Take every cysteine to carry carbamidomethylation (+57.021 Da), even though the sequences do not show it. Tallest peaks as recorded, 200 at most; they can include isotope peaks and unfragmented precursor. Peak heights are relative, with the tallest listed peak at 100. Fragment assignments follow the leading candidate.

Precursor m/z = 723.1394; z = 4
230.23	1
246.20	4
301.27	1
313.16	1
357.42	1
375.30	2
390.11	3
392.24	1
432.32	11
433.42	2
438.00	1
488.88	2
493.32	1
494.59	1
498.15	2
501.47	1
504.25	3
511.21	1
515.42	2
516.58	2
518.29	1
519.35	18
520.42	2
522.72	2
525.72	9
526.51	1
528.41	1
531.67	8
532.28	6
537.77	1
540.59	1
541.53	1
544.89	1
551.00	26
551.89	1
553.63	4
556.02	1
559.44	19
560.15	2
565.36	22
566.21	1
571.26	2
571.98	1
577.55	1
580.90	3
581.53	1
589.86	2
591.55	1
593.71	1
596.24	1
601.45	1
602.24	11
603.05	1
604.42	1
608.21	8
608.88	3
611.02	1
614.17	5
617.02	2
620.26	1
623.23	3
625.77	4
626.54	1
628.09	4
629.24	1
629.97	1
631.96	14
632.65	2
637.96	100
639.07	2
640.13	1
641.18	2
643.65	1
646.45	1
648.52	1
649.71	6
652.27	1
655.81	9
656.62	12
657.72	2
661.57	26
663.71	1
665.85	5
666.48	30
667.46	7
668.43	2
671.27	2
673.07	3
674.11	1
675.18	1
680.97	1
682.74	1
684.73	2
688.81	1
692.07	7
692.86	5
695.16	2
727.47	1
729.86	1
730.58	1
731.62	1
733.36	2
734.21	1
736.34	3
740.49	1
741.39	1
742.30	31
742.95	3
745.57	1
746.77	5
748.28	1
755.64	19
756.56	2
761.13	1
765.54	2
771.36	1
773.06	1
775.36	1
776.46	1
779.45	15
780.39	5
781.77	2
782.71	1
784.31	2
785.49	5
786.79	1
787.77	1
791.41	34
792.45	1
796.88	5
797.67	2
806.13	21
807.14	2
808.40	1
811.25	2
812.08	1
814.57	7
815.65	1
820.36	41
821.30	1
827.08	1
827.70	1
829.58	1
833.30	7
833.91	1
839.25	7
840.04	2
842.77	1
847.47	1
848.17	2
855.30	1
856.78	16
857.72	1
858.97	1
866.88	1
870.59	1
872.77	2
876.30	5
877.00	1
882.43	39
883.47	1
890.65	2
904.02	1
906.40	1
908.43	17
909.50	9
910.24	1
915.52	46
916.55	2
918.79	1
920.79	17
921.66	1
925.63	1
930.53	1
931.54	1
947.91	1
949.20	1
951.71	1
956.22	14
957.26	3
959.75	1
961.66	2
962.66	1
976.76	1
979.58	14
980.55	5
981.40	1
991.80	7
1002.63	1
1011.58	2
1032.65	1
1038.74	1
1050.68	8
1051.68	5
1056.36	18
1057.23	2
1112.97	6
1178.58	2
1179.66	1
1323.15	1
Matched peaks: [(637.96, "b20+++"), (915.52, "b28+++"), (820.36, "b25+++"), (882.43, "b27+++"), (791.41, "b24+++"), (742.30, "b23+++"), (666.48, "y6"), (661.57, "b21+++"), (551.00, "b11++"), (806.13, "b17++"), (755.64, "b16++"), (1056.36, "b22++"), (519.35, "y5"), (908.43, "y8"), (920.79, "b19++"), (856.78, "b18++"), (779.45, "y7"), (979.58, "y9"), (956.22, "b20++"), (656.62, "b14++"), (432.32, "y4"), (909.50, "y8 isotope"), (1050.68, "y10"), (991.80, "b21++"), (667.46, "y6 isotope"), (780.39, "y7 isotope"), (980.55, "y9 isotope"), (1051.68, "y10 isotope"), (246.20, "y2"), (628.09, "b13++"), (375.30, "y3"), (1011.58, "b10-H2O"), (1178.58, "y11"), (520.42, "y5 isotope"), (433.42, "y4 isotope"), (1179.66, "y11 isotope")]
Rank 1: RTPVPARPPGAPGGPTTTQAAELFSGEVK
Confidence in the match: very high
PTMs: none; Elemental formula: C127H205N37O40; Intensity explained: 63%; Backbone bonds with an ion: 16 of 28; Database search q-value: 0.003; Source protein: General secretion pathway protein D (gspD, Q1D9E0); Cleavage: one end was not made by the enzyme; Stretches of unproven order: R1-A11, P12-G13, P15-T16

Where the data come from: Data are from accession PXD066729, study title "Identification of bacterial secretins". Conditions of this sample: organism: Myxococcus xanthus; strain: DK1622; material: cell envelope. Enzyme: trypsin. Fragment spectra were generated by CID and measured on LTQ Orbitrap Elite. Fragments were measured at unit resolution, so match them within 0.5 m/z.